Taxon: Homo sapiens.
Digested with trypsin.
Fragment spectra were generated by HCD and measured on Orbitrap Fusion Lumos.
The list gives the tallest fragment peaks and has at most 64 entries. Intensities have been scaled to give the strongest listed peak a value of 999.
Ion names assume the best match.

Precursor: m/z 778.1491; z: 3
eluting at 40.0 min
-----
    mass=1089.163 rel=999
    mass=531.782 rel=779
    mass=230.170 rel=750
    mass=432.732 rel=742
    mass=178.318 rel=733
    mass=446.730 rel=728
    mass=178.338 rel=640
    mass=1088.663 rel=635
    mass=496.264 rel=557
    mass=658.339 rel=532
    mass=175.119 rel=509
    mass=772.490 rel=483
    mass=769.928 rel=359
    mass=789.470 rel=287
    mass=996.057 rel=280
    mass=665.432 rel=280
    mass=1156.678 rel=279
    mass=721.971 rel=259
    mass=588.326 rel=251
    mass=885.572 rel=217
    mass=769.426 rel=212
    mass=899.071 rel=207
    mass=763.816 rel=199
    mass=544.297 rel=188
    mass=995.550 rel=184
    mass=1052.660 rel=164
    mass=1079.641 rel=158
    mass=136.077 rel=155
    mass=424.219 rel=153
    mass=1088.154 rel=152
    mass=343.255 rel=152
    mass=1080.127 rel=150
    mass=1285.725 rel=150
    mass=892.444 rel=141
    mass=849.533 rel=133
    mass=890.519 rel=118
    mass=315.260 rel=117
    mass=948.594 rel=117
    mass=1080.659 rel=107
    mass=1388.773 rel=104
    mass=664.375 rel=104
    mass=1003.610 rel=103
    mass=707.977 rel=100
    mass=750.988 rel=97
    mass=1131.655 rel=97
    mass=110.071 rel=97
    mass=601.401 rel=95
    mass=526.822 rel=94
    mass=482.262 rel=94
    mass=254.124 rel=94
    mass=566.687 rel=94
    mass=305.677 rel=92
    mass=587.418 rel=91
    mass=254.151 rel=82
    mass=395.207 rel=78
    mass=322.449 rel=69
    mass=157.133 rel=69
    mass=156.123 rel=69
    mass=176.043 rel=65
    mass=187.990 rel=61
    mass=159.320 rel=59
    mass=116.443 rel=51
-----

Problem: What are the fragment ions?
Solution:
mz,ion
136.077,immonium Y
175.119,y(1)
230.170,tag ion
587.418,b(1)
601.401,b(4) 2+
665.432,b(5) 2+
721.971,b(6) 2+
772.490,b(7) 2+
789.470,y(7)
849.533,b(9) 2+
890.519,y(8)
899.071,b(10) 2+
948.594,b(11) 2+
1003.610,y(9)
1131.655,y(10)
1388.773,y(12)

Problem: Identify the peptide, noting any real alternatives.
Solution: [+229.1629]-K[+229.1629]K[+229.1629]QEQLTPGVVYVR (firm)

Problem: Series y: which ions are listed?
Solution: y1, y7, y8, y9, y10 and y12.